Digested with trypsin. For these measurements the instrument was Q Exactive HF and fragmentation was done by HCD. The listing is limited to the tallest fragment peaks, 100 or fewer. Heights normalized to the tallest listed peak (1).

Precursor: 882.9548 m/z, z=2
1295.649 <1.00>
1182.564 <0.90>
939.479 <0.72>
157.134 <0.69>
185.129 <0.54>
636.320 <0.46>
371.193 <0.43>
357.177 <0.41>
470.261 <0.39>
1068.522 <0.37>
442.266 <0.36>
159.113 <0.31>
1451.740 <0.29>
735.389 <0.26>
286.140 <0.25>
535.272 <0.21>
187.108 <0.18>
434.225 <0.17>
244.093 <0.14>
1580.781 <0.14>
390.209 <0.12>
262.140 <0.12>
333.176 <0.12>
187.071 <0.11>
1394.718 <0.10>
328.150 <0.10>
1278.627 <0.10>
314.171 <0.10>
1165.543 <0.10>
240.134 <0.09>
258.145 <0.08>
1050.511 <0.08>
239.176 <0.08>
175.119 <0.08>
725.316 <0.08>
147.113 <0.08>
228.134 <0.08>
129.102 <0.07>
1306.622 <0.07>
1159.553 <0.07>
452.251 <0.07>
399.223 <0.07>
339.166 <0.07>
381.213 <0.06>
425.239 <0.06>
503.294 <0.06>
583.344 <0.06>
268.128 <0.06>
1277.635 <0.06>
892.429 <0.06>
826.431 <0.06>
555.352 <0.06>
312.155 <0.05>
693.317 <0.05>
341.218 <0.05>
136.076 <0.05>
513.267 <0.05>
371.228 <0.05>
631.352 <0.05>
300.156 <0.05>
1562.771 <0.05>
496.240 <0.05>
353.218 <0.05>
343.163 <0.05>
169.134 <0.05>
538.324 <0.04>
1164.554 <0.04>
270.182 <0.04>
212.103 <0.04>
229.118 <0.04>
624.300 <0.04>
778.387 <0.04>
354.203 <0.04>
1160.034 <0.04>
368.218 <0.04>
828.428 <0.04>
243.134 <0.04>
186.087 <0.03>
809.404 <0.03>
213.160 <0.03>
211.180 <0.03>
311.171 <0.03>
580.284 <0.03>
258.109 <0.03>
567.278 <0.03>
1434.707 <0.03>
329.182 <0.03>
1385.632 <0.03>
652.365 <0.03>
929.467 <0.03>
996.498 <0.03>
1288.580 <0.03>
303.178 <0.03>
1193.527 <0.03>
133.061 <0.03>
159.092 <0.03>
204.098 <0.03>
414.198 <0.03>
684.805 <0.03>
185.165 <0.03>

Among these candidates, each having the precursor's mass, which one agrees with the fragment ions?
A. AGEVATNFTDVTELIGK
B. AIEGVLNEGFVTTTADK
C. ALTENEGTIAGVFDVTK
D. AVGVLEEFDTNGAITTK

B

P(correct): 0.99
Marked peaks: 147.113 y1 | 262.140 y2 | 333.176 y3 | 434.225 y4 | 535.272 y5 | 636.320 y6 | 735.389 y7 | 939.479 y9 | 1068.522 y10 | 1182.564 y11 | 1295.649 y12 | 1394.718 y13 | 1451.740 y14 | 1580.781 y15 | 185.129 b2 | 314.171 b3 | 371.193 b4 | 470.261 b5 | 583.344 b6 | 826.431 b8 | 129.102 y1-H2O | 1050.511 y10-H2O | 1164.554 y11-H2O | 1165.543 y11-NH3 | 1277.635 y12-H2O | 1278.627 y12-NH3 | 1434.707 y14-NH3 | 1562.771 y15-H2O | 452.251 b5-H2O | 809.404 b8-NH3 | 157.134 a2 | 442.266 a5 | 555.352 a6 | 185.165 VL-CO internal | 187.071 EG internal | 213.160 VL internal | 228.134 LN internal | 243.134 IE internal | 244.093 NE internal | 268.128 EGV-H2O internal | 270.182 GVL internal | 286.140 EGV internal | 300.156 IEG internal | 339.166 LNE-H2O internal | 357.177 LNE internal | 399.223 IEGV internal | 414.198 LNEG internal